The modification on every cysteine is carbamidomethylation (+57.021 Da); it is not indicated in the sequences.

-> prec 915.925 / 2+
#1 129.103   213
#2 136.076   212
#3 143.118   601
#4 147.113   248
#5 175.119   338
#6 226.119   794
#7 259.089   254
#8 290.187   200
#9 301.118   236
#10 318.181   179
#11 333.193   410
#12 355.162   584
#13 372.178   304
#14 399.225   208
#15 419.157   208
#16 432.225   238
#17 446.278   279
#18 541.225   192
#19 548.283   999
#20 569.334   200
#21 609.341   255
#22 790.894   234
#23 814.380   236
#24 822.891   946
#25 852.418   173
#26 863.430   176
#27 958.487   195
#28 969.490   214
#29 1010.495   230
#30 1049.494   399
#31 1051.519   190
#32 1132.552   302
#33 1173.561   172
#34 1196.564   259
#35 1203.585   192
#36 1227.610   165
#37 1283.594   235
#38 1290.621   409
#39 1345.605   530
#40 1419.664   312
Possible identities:
#1 ADPQESAYNM[+15.9949]VYLWK [99%]
Chemical formula: C83H119N19O26S
Matched intensity: 41%
Backbone bonds with an ion: 10 of 14
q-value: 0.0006
Measured neutral mass: 1829.835 Da
Matched peaks:
y13^2	822.89
int PQE	355.16
y2	333.19
y10	1290.62
y11	1419.66
y8	1132.55
y3	446.28
y4	609.34
y1	147.11
y13-17^2	814.38
y13-64^2	790.89
y7	969.49
y1-18	129.10
imm Y	136.08
y9	1203.59
b5	541.23

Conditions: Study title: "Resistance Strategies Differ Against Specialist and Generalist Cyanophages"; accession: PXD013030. Sample conditions: organism: Synechococcus; treatment: cyanophage infection. Proteolysis was carried out with trypsin. How were the spectra acquired? On Q Exactive, using HCD.